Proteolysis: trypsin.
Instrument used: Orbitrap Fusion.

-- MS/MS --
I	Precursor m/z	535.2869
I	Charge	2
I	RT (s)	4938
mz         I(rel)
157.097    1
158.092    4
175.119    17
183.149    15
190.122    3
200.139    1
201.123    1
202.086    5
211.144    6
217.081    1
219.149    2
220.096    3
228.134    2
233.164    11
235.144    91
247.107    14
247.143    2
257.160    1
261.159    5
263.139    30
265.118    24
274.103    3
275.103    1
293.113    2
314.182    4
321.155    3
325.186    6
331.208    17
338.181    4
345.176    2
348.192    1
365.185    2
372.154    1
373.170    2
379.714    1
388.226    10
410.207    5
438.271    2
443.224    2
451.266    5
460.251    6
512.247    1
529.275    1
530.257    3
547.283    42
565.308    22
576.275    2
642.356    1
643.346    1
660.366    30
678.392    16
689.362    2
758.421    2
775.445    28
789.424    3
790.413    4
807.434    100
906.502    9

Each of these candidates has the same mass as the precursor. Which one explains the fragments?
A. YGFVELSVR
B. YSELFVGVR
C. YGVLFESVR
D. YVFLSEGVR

Best fit: D
Matched b and y fragment ions: 2 for A, 3 for B, 2 for C and 9 for D.

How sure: 99%
Labelled peaks:
  175.119 y1
  331.208 y3
  460.251 y4
  547.283 y5
  660.366 y6
  807.434 y7
  906.502 y8
  263.139 b2
  410.207 b3
  158.092 y1-NH3
  257.160 y2-NH3
  314.182 y3-NH3
  443.224 y4-NH3
  529.275 y5-H2O
  530.257 y5-NH3
  642.356 y6-H2O
  643.346 y6-NH3
  789.424 y7-H2O
  790.413 y7-NH3
  235.144 a2
  157.097 internal GV
  201.123 internal LS
  217.081 internal SE
  219.149 internal VF-CO
  233.164 internal FL-CO
  247.143 internal VF
  261.159 internal FL
  274.103 internal SEG
  348.192 internal FLS
  373.170 internal SEGV
Further peaks fit a co-eluting peptide: EYPLNLYR [z=2] - b2 293.113, y2 338.181, y3 451.266, y4 565.308, y5 678.392, y6 775.445